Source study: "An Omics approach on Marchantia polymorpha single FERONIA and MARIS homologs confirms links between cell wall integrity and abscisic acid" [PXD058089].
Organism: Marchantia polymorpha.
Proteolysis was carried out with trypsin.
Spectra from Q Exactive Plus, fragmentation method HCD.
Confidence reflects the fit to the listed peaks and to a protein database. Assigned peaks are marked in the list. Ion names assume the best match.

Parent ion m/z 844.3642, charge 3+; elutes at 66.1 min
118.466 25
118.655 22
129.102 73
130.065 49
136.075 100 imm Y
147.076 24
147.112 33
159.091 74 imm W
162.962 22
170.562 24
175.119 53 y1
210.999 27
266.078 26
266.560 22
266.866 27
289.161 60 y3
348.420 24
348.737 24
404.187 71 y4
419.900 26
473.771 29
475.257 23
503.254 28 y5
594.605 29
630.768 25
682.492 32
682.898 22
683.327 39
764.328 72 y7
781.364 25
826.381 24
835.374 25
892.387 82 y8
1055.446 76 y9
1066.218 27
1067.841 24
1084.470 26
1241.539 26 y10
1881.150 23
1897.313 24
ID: C(+57.02)SKPGPNGEEYAWYQC(+57.02)TVN(+0.98)GGR
Conf.: fairly high
Molecular formula: C107H155N31O37S2 | Calculated monoisotopic mass: 2530.0642 Da | Matched intensity: 43% | Bonds covered: 8 of 21 | Protein: Imidazole glycerol phosphate synthase hisHF (AXG93_2175s1650, A0A176W7H7) | Residues: 472-493 | Organism: Marchantia polymorpha